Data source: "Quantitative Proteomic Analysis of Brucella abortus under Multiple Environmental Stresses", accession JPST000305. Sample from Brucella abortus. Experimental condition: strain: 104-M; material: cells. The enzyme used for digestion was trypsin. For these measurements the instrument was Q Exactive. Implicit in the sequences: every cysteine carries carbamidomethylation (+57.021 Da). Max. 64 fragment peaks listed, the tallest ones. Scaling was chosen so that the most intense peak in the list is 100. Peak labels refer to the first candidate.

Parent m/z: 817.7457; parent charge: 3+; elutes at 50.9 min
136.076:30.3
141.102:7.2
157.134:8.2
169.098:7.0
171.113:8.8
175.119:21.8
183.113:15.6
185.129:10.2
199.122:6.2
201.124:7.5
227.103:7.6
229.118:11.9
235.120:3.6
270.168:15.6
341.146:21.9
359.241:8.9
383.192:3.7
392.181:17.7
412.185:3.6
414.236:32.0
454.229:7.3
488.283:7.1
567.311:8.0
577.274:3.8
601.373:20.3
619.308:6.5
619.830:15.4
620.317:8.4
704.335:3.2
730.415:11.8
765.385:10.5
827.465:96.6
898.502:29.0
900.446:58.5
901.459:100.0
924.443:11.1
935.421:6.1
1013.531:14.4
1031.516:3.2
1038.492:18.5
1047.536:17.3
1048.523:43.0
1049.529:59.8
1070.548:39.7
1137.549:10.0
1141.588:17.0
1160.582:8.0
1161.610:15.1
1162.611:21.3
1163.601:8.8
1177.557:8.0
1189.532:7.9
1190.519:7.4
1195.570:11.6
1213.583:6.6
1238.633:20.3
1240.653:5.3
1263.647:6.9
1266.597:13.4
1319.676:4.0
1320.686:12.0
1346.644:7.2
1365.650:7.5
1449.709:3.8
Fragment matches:
* 175.12 = y1 +R
* 359.24 = y3 +AI
* 488.28 = y4 +E
* 601.37 = y5 +I
* 730.42 = y6 +E
* 827.47 = y7 +P
* 414.24 = y7²⁺
* 898.50 = y8 +A
* 1013.53 = y9 +D
* 1070.55 = y10 +G
* 1141.59 = y11 +A
* 1238.63 = y12 +P
* 619.83 = y12²⁺
* 229.12 = b2 +ID
* 392.18 = b3 +Y
* 619.31 = b5 +IN
* 1213.58 = b11
* 1160.58 = y22-H2O²⁺
* 1195.57 = b11-H2O
* 1038.49 = b20-NH3²⁺
* 201.12 = a2
* 141.10 = internal PA-CO
* 157.13 = internal AI-CO
* 169.10 = internal PA
* 185.13 = internal AI
* 227.10 = internal PE
* 235.12 = internal PH
* 341.15 = internal PAGD
* 412.19 = internal PAGDA
* 136.08 = imm Y
Suggested sequence: IDYINPHATSTPAGDAPEIEAIR 99%
Monoisotopic mass: 2450.2078 Da; Precursor error: +3.1 ppm; Share of listed intensity explained: 50%; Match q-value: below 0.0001; From protein: 3-oxoacyl-[acyl-carrier-protein] synthase 1 (fabB, Q57A94); Residues: 290-312; Order not shown by the fragments: I1-D2, I4-N5, P6-T11, A21-I22